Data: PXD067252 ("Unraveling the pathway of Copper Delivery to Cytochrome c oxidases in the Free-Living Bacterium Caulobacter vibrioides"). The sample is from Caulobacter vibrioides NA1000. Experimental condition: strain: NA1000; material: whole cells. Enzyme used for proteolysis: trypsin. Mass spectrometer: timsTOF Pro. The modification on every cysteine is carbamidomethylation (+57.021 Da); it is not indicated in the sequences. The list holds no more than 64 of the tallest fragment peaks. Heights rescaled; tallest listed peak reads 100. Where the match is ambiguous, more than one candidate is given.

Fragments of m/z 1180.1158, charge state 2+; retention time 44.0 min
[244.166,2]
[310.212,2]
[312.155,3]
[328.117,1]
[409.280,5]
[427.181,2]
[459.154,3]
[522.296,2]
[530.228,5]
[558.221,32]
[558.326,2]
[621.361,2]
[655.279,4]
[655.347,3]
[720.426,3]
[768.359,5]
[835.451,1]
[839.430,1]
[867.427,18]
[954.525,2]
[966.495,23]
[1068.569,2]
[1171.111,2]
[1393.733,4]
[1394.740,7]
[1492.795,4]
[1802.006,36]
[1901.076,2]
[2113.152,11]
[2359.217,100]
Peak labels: {"244.17": "y2", "558.33": "y5", "954.53": "y9", "1068.57": "y10", "1393.73": "y13", "1492.80": "y14", "1802.01": "y17", "1901.08": "y18", "2113.15": "y20", "459.15": "b4", "558.22": "b5", "655.28": "b6", "768.36": "b7", "867.43": "b8", "966.50": "b9", "530.23": "a5", "839.43": "a8", "1171.11": "p-H2O²⁺", "2359.22": "p", "310.21": "int VPL", "312.16": "int PDV", "409.28": "int VPLV", "427.18": "int DPDV", "522.30": "int PDVPL", "621.36": "int PDVPLV", "1394.74": "y13 M+1"}
Best match: MDPDVPLVVPEVNPEAVNSLPK (0.50) or MDPDVPLVVPEVNPEAVNSIPK (0.50)
Neutral mass: 2358.217 Da